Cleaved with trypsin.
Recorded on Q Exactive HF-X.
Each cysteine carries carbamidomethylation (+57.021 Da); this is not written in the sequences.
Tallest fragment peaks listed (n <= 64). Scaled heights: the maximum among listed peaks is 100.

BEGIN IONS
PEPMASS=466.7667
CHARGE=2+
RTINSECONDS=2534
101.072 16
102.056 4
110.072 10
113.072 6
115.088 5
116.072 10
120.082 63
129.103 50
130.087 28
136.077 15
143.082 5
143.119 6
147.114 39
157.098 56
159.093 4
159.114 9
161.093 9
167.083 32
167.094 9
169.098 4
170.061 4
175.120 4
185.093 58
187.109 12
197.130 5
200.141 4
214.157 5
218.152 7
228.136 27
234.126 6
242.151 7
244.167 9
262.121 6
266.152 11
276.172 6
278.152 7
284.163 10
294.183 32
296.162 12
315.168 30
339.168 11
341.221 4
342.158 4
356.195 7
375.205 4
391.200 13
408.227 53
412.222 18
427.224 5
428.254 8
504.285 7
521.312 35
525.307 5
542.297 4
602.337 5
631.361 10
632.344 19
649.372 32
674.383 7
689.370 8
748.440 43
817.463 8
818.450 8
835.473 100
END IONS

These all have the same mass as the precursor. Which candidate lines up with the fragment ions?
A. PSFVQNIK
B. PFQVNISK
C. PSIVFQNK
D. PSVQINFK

Answer: D

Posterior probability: 0.99
Fragment assignments: 147.114 (y1 +K), 294.183 (y2 +F), 408.227 (y3 +N), 521.312 (y4 +I), 649.372 (y5 +Q), 748.440 (y6 +V), 835.473 (y7 +S), 185.093 (b2 +PS), 284.163 (b3 +V), 412.222 (b4 +Q), 525.307 (b5 +I), 129.103 (y1-H2O), 130.087 (y1-NH3), 276.172 (y2-H2O), 391.200 (y3-NH3), 504.285 (y4-NH3), 632.344 (y5-NH3), 817.463 (y7-H2O), 818.450 (y7-NH3), 167.083 (b2-H2O), 266.152 (b3-H2O), 157.098 (a2), 159.114 (SV-CO internal), 169.098 (SV-H2O internal), 187.109 (SV internal), 200.141 (VQ-CO internal), 214.157 (QI-CO internal), 228.136 (VQ internal), 234.126 (NF-CO internal), 242.151 (QI internal), 262.121 (NF internal), 315.168 (SVQ internal), 341.221 (VQI internal), 356.195 (QIN internal), 375.205 (INF internal), 428.254 (SVQI internal), 101.072 (imm(Q)), 120.082 (imm(F))